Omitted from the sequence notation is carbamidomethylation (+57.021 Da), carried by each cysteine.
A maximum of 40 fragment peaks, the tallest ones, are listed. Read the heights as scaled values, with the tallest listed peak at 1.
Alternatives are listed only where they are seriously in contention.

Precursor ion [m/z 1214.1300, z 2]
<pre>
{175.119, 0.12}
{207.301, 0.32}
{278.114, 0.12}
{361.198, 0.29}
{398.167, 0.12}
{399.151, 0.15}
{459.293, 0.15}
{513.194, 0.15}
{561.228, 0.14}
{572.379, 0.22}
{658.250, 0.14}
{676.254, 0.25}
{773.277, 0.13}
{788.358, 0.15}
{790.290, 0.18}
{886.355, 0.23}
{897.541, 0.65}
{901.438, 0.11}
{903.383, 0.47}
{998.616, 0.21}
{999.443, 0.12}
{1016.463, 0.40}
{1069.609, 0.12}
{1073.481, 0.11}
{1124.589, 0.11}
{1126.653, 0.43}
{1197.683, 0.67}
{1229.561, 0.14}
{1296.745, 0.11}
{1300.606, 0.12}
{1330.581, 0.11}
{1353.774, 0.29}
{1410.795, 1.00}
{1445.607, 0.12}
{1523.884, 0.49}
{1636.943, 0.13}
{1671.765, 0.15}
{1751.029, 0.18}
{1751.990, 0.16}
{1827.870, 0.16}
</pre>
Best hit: DPGENYNLLGGVAGATPEVLQALK via the M+1 peak
Reliability: 0.90
Alternatives: nothing close
Mods: none
Chemical formula: C107H172N28O36
Theoretical neutral mass: 2425.2489 Da
Bonds covered: 14 of 23
Order not fixed by the main ion series: D1-E4, A15-T16, P17-V19, Q21-K24
Ion assignments: 459.29 is y4; 572.38 is y5; 897.54 is y8; 1069.61 is y10; 1126.65 is y11; 1197.68 is y12; 1296.75 is y13; 1353.77 is y14; 1410.80 is y15; 1523.88 is y16; 1636.94 is y17; 1751.03 is y18; 399.15 is b4; 513.19 is b5; 676.25 is b6; 790.29 is b7; 903.38 is b8; 1016.46 is b9; 1073.48 is b10; 1229.56 is b12; 1300.61 is b13; 658.25 is b6-H2O; 773.28 is b7-NH3; 886.36 is b8-NH3; 999.44 is b9-NH3; 278.11 is int. NY; 398.17 is int. PGEN; 561.23 is int. PGENY

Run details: The sample under study is from Homo sapiens. Sample conditions: strain: OVISE; material: cultured cells; genotype: ARID1A mutant with tet-inducible wild-type ARID1A; treatment: doxycycline (ARID1A induction); dose: 1 µg/ml; time: 96 h; medium: RPMI 1640 with 10% fetal calf serum. Cleaved with trypsin. Fragmentation | HCD.